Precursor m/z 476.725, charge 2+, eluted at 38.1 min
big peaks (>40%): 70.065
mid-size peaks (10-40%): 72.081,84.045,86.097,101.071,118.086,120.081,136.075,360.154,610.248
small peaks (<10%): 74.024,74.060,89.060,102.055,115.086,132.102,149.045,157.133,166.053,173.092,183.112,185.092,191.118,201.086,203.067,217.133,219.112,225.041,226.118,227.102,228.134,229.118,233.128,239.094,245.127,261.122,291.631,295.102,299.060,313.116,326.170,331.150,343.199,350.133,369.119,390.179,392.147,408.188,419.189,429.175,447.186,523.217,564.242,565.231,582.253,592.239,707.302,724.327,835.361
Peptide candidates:
- YPFDSPQV: 99%
Elemental formula: C45H61N9O14
Theoretical neutral mass: 951.4338 Da
Share of listed intensity explained: 80%
Backbone bonds with an ion: 6 of 7
Taxon: Homo sapiens
Observed mass: 951.435 Da
Residues the ladder does not order: Y1-P2
Fragment ions:
70.07 imm(P)
72.08 imm(V)
84.05 imm(Q-NH3)
118.09 y1
610.25 b5
101.07 imm(Q)
360.15 int(PFD)
136.08 imm(Y)
120.08 imm(F)
447.19 int(PFDS)
226.12 int(PQ)
592.24 b5-H2O
582.25 a5
523.22 b4
233.13 a2
326.17 y3-NH3
261.12 b2
217.13 int(PF-CO)
245.13 int(PF)
408.19 b3
228.13 y2-H2O
350.13 int(FDS)
229.12 y2-NH3
185.09 int(SP)
707.30 b6
390.18 b3-H2O
835.36 b7
343.20 y3
203.07 int(DS)

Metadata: Source species: Homo sapiens. The sample: material: kidney tumour tissue; clinical group: renal cell carcinoma; extract: HLA class I immunopeptides (W6/32 immunoprecipitation); fraction: 3. No protease was added before measurement. Instrument for these spectra: Q Exactive HF.